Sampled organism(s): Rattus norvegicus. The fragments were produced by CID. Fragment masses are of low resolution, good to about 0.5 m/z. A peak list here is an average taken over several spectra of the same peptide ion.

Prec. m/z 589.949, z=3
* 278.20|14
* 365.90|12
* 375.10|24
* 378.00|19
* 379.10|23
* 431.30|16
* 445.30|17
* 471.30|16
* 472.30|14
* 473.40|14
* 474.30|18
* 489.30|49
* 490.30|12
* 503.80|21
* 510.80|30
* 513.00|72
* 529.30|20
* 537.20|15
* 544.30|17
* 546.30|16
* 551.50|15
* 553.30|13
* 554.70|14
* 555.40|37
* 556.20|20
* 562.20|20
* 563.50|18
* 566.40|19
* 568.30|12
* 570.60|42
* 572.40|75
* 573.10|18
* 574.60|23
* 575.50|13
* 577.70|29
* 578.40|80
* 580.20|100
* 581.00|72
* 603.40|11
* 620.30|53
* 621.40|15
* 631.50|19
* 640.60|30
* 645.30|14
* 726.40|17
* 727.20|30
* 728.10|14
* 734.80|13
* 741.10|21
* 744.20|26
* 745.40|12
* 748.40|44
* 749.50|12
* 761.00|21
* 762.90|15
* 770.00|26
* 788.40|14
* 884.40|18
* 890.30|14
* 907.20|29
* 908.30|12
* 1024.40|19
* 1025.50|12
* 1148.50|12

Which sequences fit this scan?
DNAENTVYLQMNSLR
Confidence in the match: near certain, 99%
Could also be: nothing close

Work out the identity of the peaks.
- y3, 375.10
- y4, 489.30
- y5, 620.30
- y6, 748.40
- y7(2+), 431.30
- y8, 1024.40
- y8(2+), 513.00
- y9(2+), 562.20
- y12(2+), 734.80
- y13(2+), 770.00
- b5, 544.30
- b6, 645.30
- b7, 744.20
- b8, 907.20
- b9(2+), 510.80
- b10, 1148.50
- b11(2+), 640.60
- b13(2+), 741.10
- y4-H2O, 471.30
- b8-H2O(2+), 445.30
- y4 iso1, 490.30
- y5 iso1, 621.40
- y6 iso1, 749.50
- b8 iso1, 908.30
- y8 iso1, 1025.50

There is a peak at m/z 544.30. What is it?
The peak at m/z 544.30 is assigned to b5, which represents the first 5 residues (DNAEN), charge 1+.

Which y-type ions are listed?
y3, y4, y5, y6, y7, y8, y9, y12 and y13.